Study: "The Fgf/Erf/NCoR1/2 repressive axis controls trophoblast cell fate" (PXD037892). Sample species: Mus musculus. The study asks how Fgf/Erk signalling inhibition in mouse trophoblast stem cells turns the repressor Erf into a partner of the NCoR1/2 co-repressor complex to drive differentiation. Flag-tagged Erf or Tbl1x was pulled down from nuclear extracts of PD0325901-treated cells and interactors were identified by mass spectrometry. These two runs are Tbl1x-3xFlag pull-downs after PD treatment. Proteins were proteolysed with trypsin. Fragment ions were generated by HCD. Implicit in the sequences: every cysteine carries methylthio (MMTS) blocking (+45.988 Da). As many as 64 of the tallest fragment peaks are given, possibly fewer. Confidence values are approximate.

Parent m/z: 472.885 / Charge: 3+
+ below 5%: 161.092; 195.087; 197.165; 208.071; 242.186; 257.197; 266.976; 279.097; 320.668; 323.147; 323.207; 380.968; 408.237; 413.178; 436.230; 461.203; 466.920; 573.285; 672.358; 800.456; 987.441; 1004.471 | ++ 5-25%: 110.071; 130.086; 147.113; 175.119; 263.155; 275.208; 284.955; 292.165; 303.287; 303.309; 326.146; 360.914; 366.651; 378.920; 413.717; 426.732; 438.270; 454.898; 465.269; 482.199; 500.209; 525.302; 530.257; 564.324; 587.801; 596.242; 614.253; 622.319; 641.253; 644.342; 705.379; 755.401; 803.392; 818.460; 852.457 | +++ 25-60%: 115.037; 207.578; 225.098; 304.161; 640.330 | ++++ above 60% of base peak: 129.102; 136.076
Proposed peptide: SHTSSNYDSYKK (confidence 99%)
Mods: none | Formula: C60H89N17O23 | Cleavages seen: 10 of 11 | From protein: Cyclin-dependent kinase 12 (Cdk12, Q14AX6) | Protein's organism: Mus musculus | Stretches of unproven order: S1-H2
Matched peaks:
m/z 110.071: imm H
m/z 129.102: y1-H2O
m/z 130.086: y1-NH3
m/z 136.076: imm Y
m/z 147.113: y1
m/z 225.098: b2
m/z 257.197: y2-H2O
m/z 263.155: y4++
m/z 275.208: y2
m/z 320.668: y5++
m/z 326.146: b3
m/z 413.178: b4
m/z 438.270: y3
m/z 482.199: b5-H2O
m/z 500.209: b5
m/z 525.302: y4
m/z 596.242: b6-H2O
m/z 614.253: b6
m/z 622.319: y5-H2O
m/z 640.330: y5
m/z 803.392: y6
m/z 987.441: y8-NH3
m/z 1004.471: y8
Looks chimeric with: KLGQHPPKPEER (3+), giving y1 175.119, b2 242.186, y2 304.161, y4 530.257, b5 564.324, y6 755.401, y7 852.457